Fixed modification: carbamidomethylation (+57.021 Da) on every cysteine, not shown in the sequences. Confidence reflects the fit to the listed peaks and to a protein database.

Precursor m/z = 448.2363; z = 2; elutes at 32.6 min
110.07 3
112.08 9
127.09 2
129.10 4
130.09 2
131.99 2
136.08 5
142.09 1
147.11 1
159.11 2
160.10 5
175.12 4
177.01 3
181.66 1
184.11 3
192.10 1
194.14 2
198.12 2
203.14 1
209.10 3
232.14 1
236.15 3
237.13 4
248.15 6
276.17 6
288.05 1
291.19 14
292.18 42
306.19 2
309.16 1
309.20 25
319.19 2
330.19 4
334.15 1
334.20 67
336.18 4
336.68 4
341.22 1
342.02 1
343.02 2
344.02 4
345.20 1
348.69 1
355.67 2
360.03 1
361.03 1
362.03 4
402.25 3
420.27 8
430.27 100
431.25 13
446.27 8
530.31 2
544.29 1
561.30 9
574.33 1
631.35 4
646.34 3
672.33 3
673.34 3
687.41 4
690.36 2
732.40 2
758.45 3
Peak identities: 175.12 is y1 +R, 232.14 is y2 +G, 402.25 is y4 +GL, 530.31 is y5 +Q, 631.35 is y6 +T, 732.40 is y7 +T, 136.08 is imm Y
Best hit: YTTQGLGR
Posterior probability: 0.90
Modifications: none
Molecular formula: C38H62N12O13
Precursor error: +2.4 ppm
Explained intensity: 5%
Backbone bonds with an ion: 6 of 7
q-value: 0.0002
Source protein: Putative diacyglycerol O-acyltransferase Rv0221 (Rv0221, P9WKB7)
Residues: 198-205
Precursor neutral mass: 894.458 Da
Residues the ladder does not order: G5-L6

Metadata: Species sampled: Mycobacterium tuberculosis H37Rv. Proteins were cut into peptides with trypsin. The experiment used Orbitrap Eclipse as its mass spectrometer.